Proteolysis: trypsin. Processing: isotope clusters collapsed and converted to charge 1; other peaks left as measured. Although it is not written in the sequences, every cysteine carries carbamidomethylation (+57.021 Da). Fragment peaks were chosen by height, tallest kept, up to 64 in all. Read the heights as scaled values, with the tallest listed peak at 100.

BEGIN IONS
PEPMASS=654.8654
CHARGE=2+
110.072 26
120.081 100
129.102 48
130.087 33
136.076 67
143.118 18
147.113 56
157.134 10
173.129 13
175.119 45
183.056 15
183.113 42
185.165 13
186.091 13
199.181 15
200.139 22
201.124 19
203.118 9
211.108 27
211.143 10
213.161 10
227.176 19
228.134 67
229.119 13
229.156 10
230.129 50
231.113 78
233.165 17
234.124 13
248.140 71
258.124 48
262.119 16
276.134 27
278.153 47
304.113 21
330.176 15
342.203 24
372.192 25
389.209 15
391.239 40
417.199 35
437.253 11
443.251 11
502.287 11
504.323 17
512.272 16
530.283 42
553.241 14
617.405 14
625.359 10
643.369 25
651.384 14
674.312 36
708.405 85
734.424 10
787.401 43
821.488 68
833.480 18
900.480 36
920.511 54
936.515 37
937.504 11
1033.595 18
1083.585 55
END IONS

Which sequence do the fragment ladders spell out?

The precursor sits at m/z 654.8654 with charge 2+, so the neutral mass is 1307.716 Da.

The y ladder begins at 19.018 (water plus a proton) and is read from the C-terminus:
y1 147.113: +128.095 = K
y2 278.153: +131.040 = M
y3 391.239: +113.086 = L/I
y4 504.323: +113.084 = L/I
y5 617.405: +113.082 = L/I
y7 833.480: +216.075 = maybe D + T, or E + S; order not shown
y8 920.511: +87.031 = S
y9 1033.595: +113.084 = L/I
Beyond the last y ion, up to the whole peptide (MH+): 275.13 = maybe F + Q, or K + M(+15.99); order not shown

So far the sequence reads [gap 275.13]LS[gap 216.075]LLLMK, with masses in place of the unread parts. Leu and Ile weigh the same, so both are written L.

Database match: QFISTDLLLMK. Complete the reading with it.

275.13 Da is QF, whose residues add up to 275.127.
216.075 Da is TD, whose residues add up to 216.075.
Whole peptide: calculated 1307.716 Da, measured 1307.716.

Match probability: 0.99
Peak assignments:
120.081,imm. F
129.102,y1-H2O
130.087,y1-NH3
147.113,y1
248.140,a2
258.124,b2-H2O
276.134,b2
278.153,y2
304.113,internal STD
342.203,internal DLL
372.192,b3-NH3
391.239,y3
417.199,internal ISTD
443.251,internal TDLL
504.323,y4
617.405,y5
674.312,b6-H2O
787.401,b7-H2O
833.480,y7
900.480,b8-H2O
920.511,y8
1033.595,y9